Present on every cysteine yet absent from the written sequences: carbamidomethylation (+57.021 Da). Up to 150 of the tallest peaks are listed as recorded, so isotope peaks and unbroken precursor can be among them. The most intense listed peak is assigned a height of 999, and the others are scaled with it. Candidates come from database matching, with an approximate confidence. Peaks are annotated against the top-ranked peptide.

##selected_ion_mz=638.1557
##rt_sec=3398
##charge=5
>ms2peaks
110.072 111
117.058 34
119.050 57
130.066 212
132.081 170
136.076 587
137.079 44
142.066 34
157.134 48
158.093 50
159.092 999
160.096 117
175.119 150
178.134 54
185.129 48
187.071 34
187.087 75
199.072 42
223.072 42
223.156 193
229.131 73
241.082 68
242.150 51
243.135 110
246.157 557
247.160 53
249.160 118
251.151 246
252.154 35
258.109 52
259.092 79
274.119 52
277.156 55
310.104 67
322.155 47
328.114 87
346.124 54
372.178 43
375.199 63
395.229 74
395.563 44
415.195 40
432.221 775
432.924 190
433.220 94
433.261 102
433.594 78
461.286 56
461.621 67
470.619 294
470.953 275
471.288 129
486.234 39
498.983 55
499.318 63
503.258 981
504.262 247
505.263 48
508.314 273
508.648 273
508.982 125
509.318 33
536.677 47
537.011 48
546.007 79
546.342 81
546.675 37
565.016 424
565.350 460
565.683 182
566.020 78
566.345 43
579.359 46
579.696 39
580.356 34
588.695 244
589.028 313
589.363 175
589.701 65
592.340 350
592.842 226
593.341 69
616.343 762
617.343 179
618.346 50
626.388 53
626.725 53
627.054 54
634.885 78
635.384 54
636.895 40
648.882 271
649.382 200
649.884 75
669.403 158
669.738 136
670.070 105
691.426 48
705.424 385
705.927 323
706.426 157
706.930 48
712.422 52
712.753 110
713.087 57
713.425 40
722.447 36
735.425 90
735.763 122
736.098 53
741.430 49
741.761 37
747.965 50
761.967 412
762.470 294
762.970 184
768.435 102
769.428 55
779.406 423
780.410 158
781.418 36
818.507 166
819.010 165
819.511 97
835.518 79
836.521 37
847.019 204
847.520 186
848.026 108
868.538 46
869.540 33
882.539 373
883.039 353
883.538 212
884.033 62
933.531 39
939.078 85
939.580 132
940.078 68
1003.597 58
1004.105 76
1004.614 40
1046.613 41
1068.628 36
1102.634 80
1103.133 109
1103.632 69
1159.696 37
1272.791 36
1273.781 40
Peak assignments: y1 +R = 175.119 | y2 +A = 246.157 | y3 +E = 375.199 | y4 +G = 432.221 | y5 +A = 503.258 | y6 +L = 616.343 | y7 +Y = 779.406 | b2 +HI = 251.151 | b7 = 835.518 | b10 +PGG = 1046.613 | b11 2+ +H = 592.340 | b11 3+ = 395.229 | b12 2+ +L = 648.882 | b12 3+ = 432.924 | b13 2+ +L = 705.424 | b13 3+ = 470.619 | b14 2+ +L = 761.967 | b14 3+ = 508.314 | b15 2+ +I = 818.507 | b15 3+ = 546.007 | b16 2+ +G = 847.019 | b16 3+ = 565.016 | b17 2+ +A = 882.539 | b17 3+ = 588.695 | b18 2+ +L = 939.078 | b18 3+ = 626.388 | b19 2+ +E = 1003.597 | b19 3+ = 669.403 | b20 3+ +E = 712.422 | b21 3+ +S = 741.430 | y1-NH3 = 158.093 | y2-NH3 = 229.131 | y4-NH3 = 415.195 | y5-NH3 = 486.234 | b21-H2O 2+ = 1102.634 | a2 = 223.156 | int AL-CO = 157.134 | int AL = 185.129 | int GE = 187.071 | int EE-H2O = 241.082 | int IGA = 242.150 | int LE = 243.135 | int YL-CO = 249.160 | int AGE = 258.109 | int EE = 259.092 | int SW = 274.119 | int YL = 277.156 | int EES-H2O = 328.114 | int EES = 346.124 | int LEE = 372.178 | imm. H = 110.072 | imm. Y = 136.076 | imm. W = 159.092 | imm. Y M+1 = 137.079 | imm. W M+1 = 160.096 | y2 M+1 = 247.160 | b2 M+1 = 252.154 | b11 3+ M+1 = 395.563 | b12 3+ M+1 = 433.261 | b12 3+ M+2 = 433.594 | b13 3+ M+1 = 470.953 | b13 3+ M+2 = 471.288 | y5 M+1 = 504.262 | y5 M+2 = 505.263 | b14 3+ M+1 = 508.648 | b14 3+ M+2 = 508.982 | b14 3+ M+3 = 509.318 | b15 3+ M+1 = 546.342 | b15 3+ M+2 = 546.675 | b16 3+ M+1 = 565.350 | b16 3+ M+2 = 565.683 | b16 3+ M+3 = 566.020 | b17 3+ M+1 = 589.028 | b17 3+ M+2 = 589.363 | b17 3+ M+3 = 589.701 | b11 2+ M+1 = 592.842 | b11 2+ M+2 = 593.341 | y6 M+1 = 617.343 | y6 M+2 = 618.346 | b18 3+ M+1 = 626.725 | b18 3+ M+2 = 627.054 | b12 2+ M+1 = 649.382 | b12 2+ M+2 = 649.884 | b19 3+ M+1 = 669.738 | b19 3+ M+2 = 670.070 | b13 2+ M+1 = 705.927 | b13 2+ M+2 = 706.426 | b13 2+ M+3 = 706.930 | b20 3+ M+1 = 712.753 | b20 3+ M+2 = 713.087 | b20 3+ M+3 = 713.425 | b21 3+ M+1 = 741.761 | b14 2+ M+1 = 762.470 | b14 2+ M+2 = 762.970 | y7 M+1 = 780.410 | y7 M+2 = 781.418 | b15 2+ M+1 = 819.010 | b15 2+ M+2 = 819.511 | b7 M+1 = 836.521 | b16 2+ M+1 = 847.520 | b16 2+ M+2 = 848.026 | b17 2+ M+1 = 883.039 | b17 2+ M+2 = 883.538 | b17 2+ M+3 = 884.033 | b18 2+ M+1 = 939.580 | b18 2+ M+2 = 940.078 | b19 2+ M+1 = 1004.105 | b19 2+ M+2 = 1004.614 | b21-H2O 2+ M+1 = 1103.133 | b21-H2O 2+ M+2 = 1103.632
Candidates:
- HITTLLRPGGHLLLIGALEESWYLAGEAR: 0.99
Modified residues: none
Formula: C146H232N40O40
Theoretical neutral mass: 3185.7350 Da
Error: +2.2 ppm
Share of listed intensity explained: 89%
From protein: Phenylethanolamine N-methyltransferase (PNMT, P11086)
Location: 200-228
Protein's organism: Homo sapiens
Measured neutral mass: 3185.742 Da

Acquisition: The sample is from Homo sapiens. Fragmentation mode: HCD.